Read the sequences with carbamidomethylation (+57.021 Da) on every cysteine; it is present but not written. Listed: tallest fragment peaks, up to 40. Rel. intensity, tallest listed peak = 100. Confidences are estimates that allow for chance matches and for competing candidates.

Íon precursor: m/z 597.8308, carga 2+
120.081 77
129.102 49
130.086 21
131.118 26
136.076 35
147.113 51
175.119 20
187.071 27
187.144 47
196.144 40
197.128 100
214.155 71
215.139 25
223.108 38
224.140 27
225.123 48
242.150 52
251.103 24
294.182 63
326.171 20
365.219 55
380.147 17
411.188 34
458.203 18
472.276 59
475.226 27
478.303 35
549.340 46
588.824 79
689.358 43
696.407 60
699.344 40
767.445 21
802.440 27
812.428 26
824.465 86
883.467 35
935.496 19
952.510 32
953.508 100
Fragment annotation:
| m/z | ion |
|---|---|
| 147.113 | y1 +K |
| 294.182 | y2 +F |
| 365.219 | y3 +A |
| 478.303 | y4 +L |
| 549.340 | y5 +A |
| 696.407 | y6 +F |
| 767.445 | y7 +A |
| 824.465 | y8 +G |
| 953.508 | y9 +E |
| 242.150 | b2 +QL |
| 129.102 | y1-H2O |
| 130.086 | y1-NH3 |
| 935.496 | y9-H2O |
| 224.140 | b2-H2O |
| 225.123 | b2-NH3 |
| 411.188 | b4-NH3 |
| 699.344 | b7-H2O |
| 812.428 | b8-H2O |
| 883.467 | b9-H2O |
| 214.155 | a2 |
| 588.824 | parent-H2O 2+ |
| 187.071 | int EG |
| 120.081 | F immonium |
ID: QLEGAFALAFK
Confidence: 99%
Mods: none
Theoretical neutral mass: 1193.6445 Da
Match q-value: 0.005
Residues whose order the peaks leave open: Q1-L2

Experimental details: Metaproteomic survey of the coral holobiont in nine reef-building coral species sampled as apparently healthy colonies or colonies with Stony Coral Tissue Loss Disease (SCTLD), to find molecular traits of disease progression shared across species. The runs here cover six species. Recorded for this sample: organism: Meandrina meandrites; material: coral nubbin (tissue with skeleton). Proteolytic enzyme: trypsin. What were the spectra measured on? Orbitrap Fusion Lumos.